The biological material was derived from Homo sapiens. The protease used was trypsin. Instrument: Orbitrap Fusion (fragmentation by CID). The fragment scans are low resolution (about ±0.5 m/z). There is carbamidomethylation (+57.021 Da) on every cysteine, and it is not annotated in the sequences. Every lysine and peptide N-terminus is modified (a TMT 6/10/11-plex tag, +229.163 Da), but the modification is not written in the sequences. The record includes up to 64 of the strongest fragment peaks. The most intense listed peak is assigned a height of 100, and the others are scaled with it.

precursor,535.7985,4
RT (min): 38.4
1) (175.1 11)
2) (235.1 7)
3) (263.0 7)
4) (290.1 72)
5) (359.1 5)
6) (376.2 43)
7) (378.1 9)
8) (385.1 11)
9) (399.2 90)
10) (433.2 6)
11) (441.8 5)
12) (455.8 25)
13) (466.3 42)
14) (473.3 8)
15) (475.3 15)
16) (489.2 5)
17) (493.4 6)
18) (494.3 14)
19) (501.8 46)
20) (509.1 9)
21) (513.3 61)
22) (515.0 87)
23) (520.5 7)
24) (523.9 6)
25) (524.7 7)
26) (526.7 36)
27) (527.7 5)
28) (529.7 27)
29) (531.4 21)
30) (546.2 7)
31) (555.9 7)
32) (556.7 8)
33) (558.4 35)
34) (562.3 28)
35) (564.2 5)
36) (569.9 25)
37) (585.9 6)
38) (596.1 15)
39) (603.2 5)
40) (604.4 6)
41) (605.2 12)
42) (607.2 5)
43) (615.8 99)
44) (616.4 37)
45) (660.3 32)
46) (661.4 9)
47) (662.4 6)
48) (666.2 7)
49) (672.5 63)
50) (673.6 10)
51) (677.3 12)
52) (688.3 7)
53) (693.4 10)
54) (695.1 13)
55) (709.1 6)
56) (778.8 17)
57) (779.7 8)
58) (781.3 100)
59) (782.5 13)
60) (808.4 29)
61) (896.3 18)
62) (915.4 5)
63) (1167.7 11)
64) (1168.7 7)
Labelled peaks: y_1 376.2 | b_5^2 399.2 | b_6^2 455.8 | y_7^2 466.3 | y_2 473.3 | y_12^3 494.3 | y_8^2 501.8 | b_7^2 513.3 | y_9^2 558.4 | b_8^2 569.9 | b_9^2 605.2 | y_10^2 615.8 | b_4 660.3 | b_4 iso1 661.4 | y_11^2 672.5
Ranked matches:
1. ETAEHLDLAGASSRPK [0.99]
Formula: C86[13C]8H156N24[15N]2O30; Monoisotopic mass: 2139.1690 Da; Mass error: -1.9 ppm; Intensity explained: 44%; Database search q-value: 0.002; From protein: Liprin-beta-1 (PPFIBP1, Q86W92); Protein's organism: Homo sapiens; Neutral mass: 2139.165 Da; Residues the ladder does not order: E1-E4, G10-R14